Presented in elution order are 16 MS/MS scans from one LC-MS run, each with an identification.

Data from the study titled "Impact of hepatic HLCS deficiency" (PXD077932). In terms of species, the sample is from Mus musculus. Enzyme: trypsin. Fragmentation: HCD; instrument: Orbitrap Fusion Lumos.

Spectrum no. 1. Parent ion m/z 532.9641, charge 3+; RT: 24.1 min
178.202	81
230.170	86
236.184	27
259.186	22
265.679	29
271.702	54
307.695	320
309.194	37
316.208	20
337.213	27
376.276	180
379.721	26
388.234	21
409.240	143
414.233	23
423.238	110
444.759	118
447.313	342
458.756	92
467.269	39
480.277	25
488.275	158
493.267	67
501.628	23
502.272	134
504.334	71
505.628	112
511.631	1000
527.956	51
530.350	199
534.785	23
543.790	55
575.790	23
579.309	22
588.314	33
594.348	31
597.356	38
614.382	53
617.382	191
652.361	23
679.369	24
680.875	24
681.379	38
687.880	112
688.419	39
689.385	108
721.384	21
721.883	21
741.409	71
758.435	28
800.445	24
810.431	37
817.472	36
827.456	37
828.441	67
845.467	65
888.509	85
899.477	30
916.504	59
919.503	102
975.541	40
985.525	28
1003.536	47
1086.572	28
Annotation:
y(1)+	376.28
y(2)+	447.31
y(3)+	594.35
y(4)+	681.38
b(3)+	614.38
b(3)++	307.70
b(5)+	758.44
b(5)++	379.72
b(6)+	845.47
b(6)++	423.24
b(7)+	916.50
b(7)++	458.76
b(8)+	1003.54
b(8)++	502.27
b(9)++	575.79
y(3)-CH4SO+	530.35
y(4)-CH4SO+	617.38
y(5)-CH4SO+	688.42
y(8)-CH4SO+	919.50
b(3)-NH3+	597.36
b(5)-NH3+	741.41
b(6)-H2O+	827.46
b(6)-NH3+	828.44
b(6)-H2O++	414.23
b(7)-NH3+	899.48
b(8)-H2O+	985.53
b(8)-H2O++	493.27
b(9)-CH4SO+	1086.57
a(6)+	817.47
a(7)+	888.51
a(8)+	975.54
prec-CH4SO+++	511.63
intact tag	230.17
ID: (tmt)-RLDSGSASM(ox)AK(tmt) (99%)

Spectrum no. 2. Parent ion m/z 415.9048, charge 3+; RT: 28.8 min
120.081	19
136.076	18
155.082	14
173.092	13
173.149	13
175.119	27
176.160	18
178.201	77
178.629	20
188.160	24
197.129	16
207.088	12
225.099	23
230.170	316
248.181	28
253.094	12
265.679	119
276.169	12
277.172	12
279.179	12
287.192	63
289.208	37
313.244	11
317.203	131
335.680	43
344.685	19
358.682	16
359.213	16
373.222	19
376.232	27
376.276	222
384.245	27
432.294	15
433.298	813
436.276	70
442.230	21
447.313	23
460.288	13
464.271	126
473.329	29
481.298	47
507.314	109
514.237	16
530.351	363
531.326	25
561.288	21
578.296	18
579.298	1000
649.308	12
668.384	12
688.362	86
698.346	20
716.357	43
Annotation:
y(1)+	376.28
y(2)+	433.30
y(3)+	530.35
y(3)++	265.68
b(1)+	317.20
b(2)+	464.27
b(3)+	579.30
b(4)+	716.36
b(4)++	358.68
b(3)-H2O+	561.29
b(4)-H2O+	698.35
a(1)+	289.21
a(2)+	436.28
a(4)+	688.36
internal PG	155.08
internal DH-CO	225.10
internal DH	253.09
immonium F	120.08
intact tag	230.17
ID: (tmt)-SFDHPGK(tmt) (99%)

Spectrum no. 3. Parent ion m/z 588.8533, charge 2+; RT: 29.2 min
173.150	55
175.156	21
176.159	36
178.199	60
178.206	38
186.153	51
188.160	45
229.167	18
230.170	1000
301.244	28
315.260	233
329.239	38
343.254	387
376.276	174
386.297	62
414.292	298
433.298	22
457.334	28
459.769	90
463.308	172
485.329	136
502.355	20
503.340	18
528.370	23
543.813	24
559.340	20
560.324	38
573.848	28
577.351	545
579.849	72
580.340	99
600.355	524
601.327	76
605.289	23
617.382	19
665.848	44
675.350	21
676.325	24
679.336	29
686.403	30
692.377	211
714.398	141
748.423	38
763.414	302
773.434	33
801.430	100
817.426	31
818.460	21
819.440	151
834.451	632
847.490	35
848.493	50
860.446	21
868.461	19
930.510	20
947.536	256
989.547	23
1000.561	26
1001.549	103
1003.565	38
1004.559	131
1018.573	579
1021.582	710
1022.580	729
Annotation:
y(1)+	376.28
y(2)+	463.31
y(3)+	577.35
y(4)+	692.38
y(5)+	763.41
y(6)+	834.45
b(1)+	343.25
b(2)+	414.29
b(3)+	485.33
b(4)+	600.36
b(5)+	714.40
b(6)+	801.43
y(3)-H2O+	559.34
y(3)-NH3+	560.32
y(4)-NH3+	675.35
y(6)-NH3+	817.43
a(1)+	315.26
a(2)+	386.30
a(3)+	457.33
a(5)+	686.40
a(6)+	773.43
prec-H2O++	579.85
prec-NH3++	580.34
intact tag	230.17
ID: (tmt)-LAADNSK(tmt) (99%)

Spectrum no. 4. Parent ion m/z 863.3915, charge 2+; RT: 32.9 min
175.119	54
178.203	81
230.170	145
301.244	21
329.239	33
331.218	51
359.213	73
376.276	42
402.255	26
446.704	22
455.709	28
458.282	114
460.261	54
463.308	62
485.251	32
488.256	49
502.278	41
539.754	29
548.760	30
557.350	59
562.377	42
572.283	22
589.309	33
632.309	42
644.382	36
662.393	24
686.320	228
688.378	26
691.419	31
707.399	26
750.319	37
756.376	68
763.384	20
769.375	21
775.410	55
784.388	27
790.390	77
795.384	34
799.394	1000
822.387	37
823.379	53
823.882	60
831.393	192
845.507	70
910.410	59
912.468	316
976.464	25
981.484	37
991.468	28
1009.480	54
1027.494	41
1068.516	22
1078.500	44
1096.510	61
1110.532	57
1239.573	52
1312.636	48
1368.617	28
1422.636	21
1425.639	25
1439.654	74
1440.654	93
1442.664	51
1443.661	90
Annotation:
y(1)+	175.12
y(8)+	976.46
b(1)+	359.21
b(2)+	488.26
b(4)+	750.32
y(4)-CH4SO+	502.28
y(5)-CH4SO+	589.31
y(6)-CH4SO+	688.38
y(7)-CH4SO+	775.41
y(7)-NH3+	822.39
y(8)-CH4SO+	912.47
y(9)-CH4SO+	1027.49
b(4)-CH4SO+	686.32
b(5)-CH4SO+	823.38
b(6)-CH4SO+	910.41
b(7)-CH4SO+	1009.48
b(8)-CH4SO+	1096.51
a(1)+	331.22
a(2)+	460.26
prec-CH4SO++	831.39
intact tag	230.17
ID: (tmt)-EEM(ox)DHSVSPFM(ox)R (90%)

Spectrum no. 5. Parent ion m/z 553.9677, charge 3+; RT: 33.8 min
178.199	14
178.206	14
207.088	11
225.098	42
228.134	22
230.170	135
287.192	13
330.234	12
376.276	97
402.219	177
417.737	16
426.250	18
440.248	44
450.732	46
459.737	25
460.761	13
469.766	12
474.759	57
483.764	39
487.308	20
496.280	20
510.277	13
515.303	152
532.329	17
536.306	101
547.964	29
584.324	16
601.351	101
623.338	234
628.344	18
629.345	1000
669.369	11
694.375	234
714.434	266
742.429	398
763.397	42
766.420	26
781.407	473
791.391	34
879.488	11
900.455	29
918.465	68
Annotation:
y(1)+	376.28
y(2)+	536.31
y(3)+	623.34
y(4)+	694.38
y(5)+	781.41
y(6)+	918.47
y(6)++	459.74
b(1)+	287.19
b(2)+	402.22
b(3)+	515.30
b(4)+	629.35
b(5)+	742.43
b(6)+	879.49
b(6)++	440.25
b(7)++	483.76
y(5)-H2O+	763.40
y(6)-H2O+	900.46
y(6)-H2O++	450.73
b(7)-H2O++	474.76
b(8)-H2O++	510.28
a(3)+	487.31
a(4)+	601.35
a(5)+	714.43
prec-H2O+++	547.96
internal HS-H2O	207.09
internal HS	225.10
internal LN	228.13
intact tag	230.17
ID: (tmt)-GDLNIHSASC(cam)K(tmt) (99%)

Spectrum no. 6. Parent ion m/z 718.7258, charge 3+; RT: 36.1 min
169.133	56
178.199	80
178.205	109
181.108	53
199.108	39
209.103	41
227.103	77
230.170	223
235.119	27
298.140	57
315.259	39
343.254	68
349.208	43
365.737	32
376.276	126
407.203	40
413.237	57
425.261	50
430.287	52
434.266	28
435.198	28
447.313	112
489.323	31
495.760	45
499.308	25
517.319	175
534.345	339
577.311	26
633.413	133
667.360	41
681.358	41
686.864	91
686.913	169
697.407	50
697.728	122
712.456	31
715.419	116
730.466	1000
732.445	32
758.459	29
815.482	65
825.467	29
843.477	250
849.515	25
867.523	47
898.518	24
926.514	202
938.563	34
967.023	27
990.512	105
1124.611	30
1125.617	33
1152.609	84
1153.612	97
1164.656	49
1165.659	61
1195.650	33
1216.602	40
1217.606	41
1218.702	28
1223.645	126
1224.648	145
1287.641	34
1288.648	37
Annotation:
y(1)+	376.28
y(2)+	447.31
y(3)+	534.35
y(4)+	633.41
y(5)+	730.47
y(5)++	365.74
y(6)+	867.52
y(6)++	434.27
y(7)+	938.56
y(9)+	1164.66
b(1)+	343.25
b(2)+	430.29
b(3)+	517.32
b(5)+	715.42
b(6)+	843.48
b(7)+	990.51
b(9)+	1216.60
b(10)+	1287.64
y(5)-H2O+	712.46
y(6)-H2O+	849.52
y(6)-H2O++	425.26
b(3)-H2O+	499.31
b(5)-H2O+	697.41
b(6)-H2O+	825.47
b(7)-CH4SO+	926.51
b(9)-CH4SO+	1152.61
b(10)-CH4SO+	1223.65
a(1)+	315.26
a(3)+	489.32
a(6)+	815.48
internal AH-CO	181.11
internal PT	199.11
internal AH	209.10
internal PE	227.10
internal HP	235.12
internal PEA	298.14
internal PEAH	435.20
intact tag	230.17
b(9)-CH4SO+ M+1	1153.61
y(9)+ M+1	1165.66
b(9)+ M+1	1217.61
b(10)-CH4SO+ M+1	1224.65
b(10)+ M+1	1288.65
ID: (tmt)-LSSPTQM(ox)PEAHPVSAK(tmt) (99%)

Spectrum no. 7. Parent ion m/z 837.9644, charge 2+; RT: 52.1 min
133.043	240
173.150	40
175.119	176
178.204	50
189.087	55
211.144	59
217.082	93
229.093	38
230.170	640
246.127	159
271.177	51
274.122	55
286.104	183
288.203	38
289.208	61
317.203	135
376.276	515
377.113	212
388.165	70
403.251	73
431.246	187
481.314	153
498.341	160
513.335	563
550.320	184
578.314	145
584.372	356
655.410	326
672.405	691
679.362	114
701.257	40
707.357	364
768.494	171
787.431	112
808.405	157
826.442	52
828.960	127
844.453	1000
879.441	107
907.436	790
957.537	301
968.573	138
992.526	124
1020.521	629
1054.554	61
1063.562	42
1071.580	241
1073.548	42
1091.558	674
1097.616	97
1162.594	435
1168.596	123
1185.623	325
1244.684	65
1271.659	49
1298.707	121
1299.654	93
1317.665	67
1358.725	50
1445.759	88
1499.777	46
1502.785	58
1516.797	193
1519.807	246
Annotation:
y(1)+	376.28
y(2)+	513.34
y(3)+	584.37
y(4)+	655.41
y(5)+	768.49
y(7)+	968.57
y(8)+	1097.62
y(9)+	1244.68
y(10)+	1358.73
b(1)+	317.20
b(2)+	431.25
b(3)+	578.31
b(4)+	707.36
b(6)+	907.44
b(7)+	1020.52
b(8)+	1091.56
b(9)+	1162.59
b(10)+	1299.65
b(8)-H2O+	1073.55
a(1)+	289.21
a(2)+	403.25
a(3)+	550.32
a(4)+	679.36
a(6)+	879.44
a(7)+	992.53
a(8)+	1063.56
a(10)+	1271.66
prec-H2O++	828.96
intact tag	230.17
ID: (tmt)-SNFEEALAAHK(tmt) (99%)

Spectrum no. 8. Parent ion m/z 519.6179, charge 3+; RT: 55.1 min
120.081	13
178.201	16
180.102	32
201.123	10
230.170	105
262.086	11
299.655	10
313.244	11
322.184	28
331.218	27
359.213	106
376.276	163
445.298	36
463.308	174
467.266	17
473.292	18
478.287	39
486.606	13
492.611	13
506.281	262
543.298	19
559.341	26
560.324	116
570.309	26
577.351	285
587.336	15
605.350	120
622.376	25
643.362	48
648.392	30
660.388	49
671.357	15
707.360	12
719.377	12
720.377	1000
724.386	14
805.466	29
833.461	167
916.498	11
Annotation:
y(1)+	376.28
y(2)+	463.31
y(3)+	577.35
y(4)+	724.39
b(1)+	359.21
b(2)+	506.28
b(3)+	605.35
b(4)+	720.38
b(5)+	833.46
y(2)-H2O+	445.30
y(3)-H2O+	559.34
y(3)-NH3+	560.32
y(4)-CH4SO+	660.39
y(4)-NH3+	707.36
b(3)-H2O+	587.34
b(6)-CH4SO+	916.50
a(1)+	331.22
a(2)+	478.29
a(5)+	805.47
internal M(ox)N	262.09
immonium F	120.08
intact tag	230.17
ID: (tmt)-EFVDLM(ox)NSK(tmt) (99%)

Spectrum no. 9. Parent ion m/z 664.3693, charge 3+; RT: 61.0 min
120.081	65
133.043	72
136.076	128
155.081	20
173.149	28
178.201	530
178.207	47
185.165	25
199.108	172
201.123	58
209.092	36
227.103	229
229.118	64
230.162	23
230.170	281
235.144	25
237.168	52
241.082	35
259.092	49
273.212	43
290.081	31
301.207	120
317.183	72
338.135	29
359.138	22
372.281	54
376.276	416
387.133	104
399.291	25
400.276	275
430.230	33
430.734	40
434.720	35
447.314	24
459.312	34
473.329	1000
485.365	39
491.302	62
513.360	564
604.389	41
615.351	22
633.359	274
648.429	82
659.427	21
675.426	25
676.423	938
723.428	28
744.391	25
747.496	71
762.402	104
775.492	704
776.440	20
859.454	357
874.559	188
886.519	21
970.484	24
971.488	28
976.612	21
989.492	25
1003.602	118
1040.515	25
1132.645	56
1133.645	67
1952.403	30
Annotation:
y(1)+	376.28
y(2)+	473.33
y(2)++	237.17
y(3)+	633.36
y(3)++	317.18
y(4)+	762.40
y(5)+	859.45
y(5)++	430.23
b(1)+	301.21
b(2)+	400.28
b(3)+	513.36
b(4)+	676.42
b(5)+	775.49
b(6)+	874.56
b(7)+	1003.60
b(8)+	1132.65
y(3)-H2O+	615.35
y(4)-H2O+	744.39
y(6)-H2O+	970.48
a(1)+	273.21
a(2)+	372.28
a(3)+	485.37
a(4)+	648.43
a(5)+	747.50
internal EP-CO	199.11
internal VE-CO	201.12
internal EP-H2O	209.09
internal EP	227.10
internal VE	229.12
internal EE-H2O	241.08
internal EE	259.09
internal EC(cam)	290.08
internal PEC(cam)	387.13
immonium C(cam)	133.04
immonium Y	136.08
intact tag	230.17
y(6)-H2O+ M+1	971.49
b(8)+ M+1	1133.65
ID: (tmt)-AVLYVVEEPEC(cam)PK(tmt) (99%)

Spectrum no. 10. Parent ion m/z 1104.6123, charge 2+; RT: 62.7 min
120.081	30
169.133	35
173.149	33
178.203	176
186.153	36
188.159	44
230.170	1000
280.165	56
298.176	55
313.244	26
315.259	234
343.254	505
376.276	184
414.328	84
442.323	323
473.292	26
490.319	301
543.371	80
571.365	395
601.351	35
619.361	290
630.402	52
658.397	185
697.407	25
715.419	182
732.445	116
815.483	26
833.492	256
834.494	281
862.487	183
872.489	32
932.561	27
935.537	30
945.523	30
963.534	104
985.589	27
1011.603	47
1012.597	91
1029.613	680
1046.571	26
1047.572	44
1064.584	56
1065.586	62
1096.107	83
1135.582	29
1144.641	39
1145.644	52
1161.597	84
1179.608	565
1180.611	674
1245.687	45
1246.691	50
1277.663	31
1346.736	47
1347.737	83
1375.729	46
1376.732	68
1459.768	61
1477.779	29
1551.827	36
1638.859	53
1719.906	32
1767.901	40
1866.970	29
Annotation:
y(1)+	376.28
y(2)+	490.32
y(3)+	619.36
y(4)+	732.45
y(5)+	833.49
y(6)+	932.56
y(7)+	1029.61
y(8)+	1144.64
y(9)+	1245.69
y(10)+	1346.74
b(1)+	343.25
b(2)+	442.32
b(3)+	571.37
b(4)+	658.40
b(5)+	715.42
b(6)+	862.49
b(7)+	963.53
b(8)+	1064.58
b(9)+	1179.61
b(11)+	1375.73
y(2)-NH3+	473.29
y(3)-H2O+	601.35
y(5)-H2O+	815.48
y(7)-H2O+	1011.60
b(5)-H2O+	697.41
b(7)-H2O+	945.52
b(8)-H2O+	1046.57
b(9)-H2O+	1161.60
a(1)+	315.26
a(2)+	414.33
a(3)+	543.37
a(4)+	630.40
a(6)+	834.49
a(7)+	935.54
a(11)+	1347.74
prec-NH3++	1096.11
internal PVT-H2O	280.17
internal PVT	298.18
immonium F	120.08
intact tag	230.17
b(8)+ M+1	1065.59
y(8)+ M+1	1145.64
b(9)+ M+1	1180.61
y(9)+ M+1	1246.69
b(11)+ M+1	1376.73
ID: (tmt)-LVESGFTTDPVTIENK(tmt) (99%)

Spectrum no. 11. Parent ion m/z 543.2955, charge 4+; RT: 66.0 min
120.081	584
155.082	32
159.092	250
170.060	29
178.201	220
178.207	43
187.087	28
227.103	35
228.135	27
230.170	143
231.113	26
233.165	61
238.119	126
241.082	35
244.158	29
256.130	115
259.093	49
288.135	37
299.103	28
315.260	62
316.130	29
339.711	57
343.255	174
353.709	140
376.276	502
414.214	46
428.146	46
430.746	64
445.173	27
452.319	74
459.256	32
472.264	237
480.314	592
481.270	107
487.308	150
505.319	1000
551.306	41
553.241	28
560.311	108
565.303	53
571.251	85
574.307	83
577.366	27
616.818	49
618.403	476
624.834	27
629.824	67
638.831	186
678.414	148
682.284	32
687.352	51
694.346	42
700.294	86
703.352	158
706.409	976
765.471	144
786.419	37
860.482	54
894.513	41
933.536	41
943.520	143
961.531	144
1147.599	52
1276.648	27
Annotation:
y(1)+	376.28
y(2)+	505.32
y(3)+	618.40
y(4)+	765.47
y(5)+	894.51
b(1)+	343.26
b(2)+	480.31
b(3)+	577.37
b(4)+	706.41
b(4)++	353.71
b(6)+	860.48
b(6)++	430.75
b(7)+	961.53
b(7)++	481.27
b(8)++	574.31
b(9)+	1276.65
b(9)++	638.83
b(10)++	703.35
y(2)-H2O+	487.31
y(2)-H2O++	244.16
b(7)-H2O+	943.52
b(7)-H2O++	472.26
b(8)-H2O++	565.30
b(9)-H2O++	629.82
b(10)-H2O++	694.35
a(1)+	315.26
a(2)+	452.32
a(4)+	678.41
a(7)+	933.54
internal PG	155.08
internal PE	227.10
internal PGT-H2O	238.12
internal EE-H2O	241.08
internal PGT	256.13
internal EE	259.09
internal TW	288.14
internal WE	316.13
internal WEE	445.17
internal PGTWE	571.25
internal PGTWEE	700.29
immonium F	120.08
immonium W	159.09
intact tag	230.17
ID: (tmt)-IHPEPGTWEEFLEK(tmt) (99%)

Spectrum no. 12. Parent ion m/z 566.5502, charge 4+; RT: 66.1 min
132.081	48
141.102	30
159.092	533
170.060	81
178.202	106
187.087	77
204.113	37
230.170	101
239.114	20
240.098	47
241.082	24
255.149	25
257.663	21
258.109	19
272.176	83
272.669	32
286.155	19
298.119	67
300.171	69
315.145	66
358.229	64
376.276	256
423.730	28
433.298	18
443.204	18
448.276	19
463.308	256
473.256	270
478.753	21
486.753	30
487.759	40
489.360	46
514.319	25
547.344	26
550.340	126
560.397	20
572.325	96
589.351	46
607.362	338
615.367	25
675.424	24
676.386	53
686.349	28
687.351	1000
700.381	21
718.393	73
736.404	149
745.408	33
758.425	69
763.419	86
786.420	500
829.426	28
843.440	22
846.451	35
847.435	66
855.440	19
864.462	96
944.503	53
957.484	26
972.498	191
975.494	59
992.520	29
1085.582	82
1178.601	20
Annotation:
y(1)+	376.28
y(2)+	463.31
y(3)+	550.34
y(4)+	607.36
y(5)+	736.40
y(6)+	864.46
y(7)+	992.52
y(8)+	1178.60
b(1)+	358.23
b(2)+	473.26
b(3)+	572.33
b(4)+	687.35
b(5)+	786.42
b(6)+	972.50
b(7)+	1085.58
y(4)-H2O+	589.35
y(5)-H2O+	718.39
y(6)-H2O+	846.45
y(6)-NH3+	847.44
y(6)-H2O++	423.73
y(7)-NH3+	975.49
y(7)-H2O++	487.76
a(5)+	758.43
a(6)+	944.50
internal QE-H2O	240.10
internal QE	258.11
internal WL-CO	272.18
internal VW	286.16
internal WL	300.17
internal WQ	315.15
internal WQQ	443.20
immonium W	159.09
intact tag	230.17
ID: (tmt)-QDVDVWLWQQEGSSK(tmt) (99%)

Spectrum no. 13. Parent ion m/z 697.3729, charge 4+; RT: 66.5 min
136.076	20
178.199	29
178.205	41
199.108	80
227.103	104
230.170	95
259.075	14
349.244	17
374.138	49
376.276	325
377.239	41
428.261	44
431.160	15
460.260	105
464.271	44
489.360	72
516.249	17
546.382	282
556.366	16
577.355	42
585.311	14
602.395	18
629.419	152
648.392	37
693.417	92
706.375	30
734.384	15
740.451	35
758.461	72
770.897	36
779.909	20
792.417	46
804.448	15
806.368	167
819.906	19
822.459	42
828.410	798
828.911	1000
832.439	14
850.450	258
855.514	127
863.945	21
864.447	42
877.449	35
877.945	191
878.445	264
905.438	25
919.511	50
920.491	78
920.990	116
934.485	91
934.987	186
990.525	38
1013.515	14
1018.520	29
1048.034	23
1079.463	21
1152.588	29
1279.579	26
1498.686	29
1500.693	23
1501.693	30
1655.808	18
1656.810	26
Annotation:
y(1)+	376.28
y(2)+	489.36
y(3)+	546.38
y(4)+	693.42
y(5)+	822.46
y(6)+	919.51
y(6)++	460.26
b(1)+	377.24
b(2)+	464.27
b(3)+	577.36
b(4)+	648.39
b(6)+	850.45
b(7)+	1013.52
b(8)++	585.31
b(10)++	706.38
b(11)++	770.90
b(12)+	1655.81
b(12)++	828.41
b(13)++	877.95
b(14)++	934.49
y(4)-CH4SO+	629.42
y(5)-CH4SO+	758.46
y(5)-H2O+	804.45
y(6)-CH4SO+	855.51
y(6)-CH4SO++	428.26
b(6)-H2O+	832.44
b(8)-NH3+	1152.59
a(1)+	349.24
internal PE-CO	199.11
internal PE	227.10
internal PEM(ox)	374.14
internal PEM(ox)G	431.16
immonium Y	136.08
intact tag	230.17
b(12)++ M+1	828.91
b(13)++ M+1	878.45
b(14)++ M+1	934.99
b(12)+ M+1	1656.81
ID: (tmt)-FSIASDYRLEEDVLPEM(ox)GIK(tmt) (99%)

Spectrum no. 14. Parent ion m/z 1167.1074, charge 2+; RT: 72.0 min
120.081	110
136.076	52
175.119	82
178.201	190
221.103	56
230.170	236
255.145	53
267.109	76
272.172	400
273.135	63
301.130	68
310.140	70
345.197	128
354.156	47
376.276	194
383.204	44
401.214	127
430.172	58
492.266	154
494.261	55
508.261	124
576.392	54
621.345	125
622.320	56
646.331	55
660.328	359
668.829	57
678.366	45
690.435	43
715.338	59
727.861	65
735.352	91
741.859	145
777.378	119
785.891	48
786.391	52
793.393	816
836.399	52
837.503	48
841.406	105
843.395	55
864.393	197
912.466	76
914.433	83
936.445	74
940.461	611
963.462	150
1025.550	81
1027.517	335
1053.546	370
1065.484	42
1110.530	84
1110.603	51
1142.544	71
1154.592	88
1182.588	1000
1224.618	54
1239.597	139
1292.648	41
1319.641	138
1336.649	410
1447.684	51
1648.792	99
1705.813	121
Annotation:
y(1)+	376.28
y(3)+	576.39
y(4)+	690.44
y(5)+	837.50
y(8)+	1110.60
b(2)+	492.27
b(5)+	735.35
b(6)+	864.39
b(7)+	963.46
b(8)+	1110.53
y(15)-H2O++	912.47
b(10)-H2O+	1292.65
a(6)+	836.40
immonium F	120.08
intact tag	230.17
ID: (tmt)-FDGGEEVFLSGEFNSLK(tmt) (90%)
Probably co-isolated: (tmt)-DYLGDFIEHYAQLGPSQPPDLAQAQDEPR/3 at m/z 1167.24, with y(1)+ 175.12, y(2)+ 272.17, y(3)+ 401.21, b(2)+ 508.26, b(3)+ 621.35, b(4)+ 678.37, y(6)+ 715.34, b(5)+ 793.39, y(7)+ 843.40, y(8)+ 914.43, b(6)+ 940.46, y(9)+ 1027.52, b(7)+ 1053.55, y(10)+ 1142.54, b(8)+ 1182.59, y(11)+ 1239.60, b(9)+ 1319.64, y(12)+ 1336.65, y(15)+ 1648.79, y(16)+ 1705.81

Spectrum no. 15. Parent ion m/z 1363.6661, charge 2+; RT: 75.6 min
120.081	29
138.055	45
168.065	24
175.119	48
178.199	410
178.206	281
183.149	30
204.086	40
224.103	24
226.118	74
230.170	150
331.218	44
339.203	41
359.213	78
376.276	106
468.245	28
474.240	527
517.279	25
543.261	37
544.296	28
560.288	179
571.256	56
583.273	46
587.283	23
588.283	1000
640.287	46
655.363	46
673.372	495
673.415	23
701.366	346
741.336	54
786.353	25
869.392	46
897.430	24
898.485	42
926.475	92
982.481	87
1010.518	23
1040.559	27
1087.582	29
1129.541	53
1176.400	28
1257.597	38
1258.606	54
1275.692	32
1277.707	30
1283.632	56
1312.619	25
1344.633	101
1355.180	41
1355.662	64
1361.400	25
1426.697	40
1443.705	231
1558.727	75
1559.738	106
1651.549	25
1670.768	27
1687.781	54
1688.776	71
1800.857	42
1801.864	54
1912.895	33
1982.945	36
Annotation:
y(1)+	175.12
y(5)+	640.29
y(6)+	741.34
y(7)+	869.39
y(8)+	982.48
y(9)+	1129.54
y(10)+	1257.60
y(11)+	1344.63
y(12)+	1443.71
y(13)+	1558.73
y(14)+	1687.78
y(15)+	1800.86
b(1)+	359.21
b(2)+	474.24
b(3)+	588.28
b(4)+	701.37
b(6)+	926.48
b(9)+	1283.63
b(3)-NH3+	571.26
a(1)+	331.22
a(3)+	560.29
a(4)+	673.37
a(6)+	898.49
internal PQ	226.12
internal IPQ	339.20
internal PQLE	468.25
internal QFLQ	517.28
internal PQLED	583.27
immonium F	120.08
intact tag	230.17
y(10)+ M+1	1258.61
y(13)+ M+1	1559.74
y(14)+ M+1	1688.78
y(15)+ M+1	1801.86
ID: (tmt)-EDNIPQLEDVSQFLQTC(cam)TGFR (99%)

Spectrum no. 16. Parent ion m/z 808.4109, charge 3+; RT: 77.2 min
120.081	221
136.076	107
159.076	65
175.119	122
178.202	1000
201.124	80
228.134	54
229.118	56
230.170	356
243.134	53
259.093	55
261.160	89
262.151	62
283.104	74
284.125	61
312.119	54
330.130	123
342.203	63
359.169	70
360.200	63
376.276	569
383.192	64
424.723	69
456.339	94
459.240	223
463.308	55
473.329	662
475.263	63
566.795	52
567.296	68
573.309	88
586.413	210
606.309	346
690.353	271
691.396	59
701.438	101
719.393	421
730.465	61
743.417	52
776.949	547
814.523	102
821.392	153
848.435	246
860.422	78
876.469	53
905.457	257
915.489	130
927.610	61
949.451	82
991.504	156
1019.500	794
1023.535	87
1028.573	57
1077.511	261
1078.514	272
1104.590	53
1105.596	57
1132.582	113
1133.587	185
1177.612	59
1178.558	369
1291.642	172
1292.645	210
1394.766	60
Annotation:
y(1)+	175.12
y(2)+	262.15
y(4)+	475.26
y(6)+	690.35
y(7)+	821.39
y(8)+	949.45
y(10)+	1077.51
y(11)+	1178.56
y(12)+	1291.64
b(3)+	459.24
b(4)+	606.31
b(5)+	719.39
b(6)+	848.44
b(7)+	905.46
b(8)+	1019.50
b(9)+	1132.58
y(3)-NH3+	359.17
a(5)+	691.40
a(8)+	991.50
a(9)+	1104.59
immonium F	120.08
intact tag	230.17
y(10)+ M+1	1078.51
a(9)+ M+1	1105.60
y(12)+ M+1	1292.65
ID: (tmt)-GGDFLEGNIITGAQMSQVNSR (99%)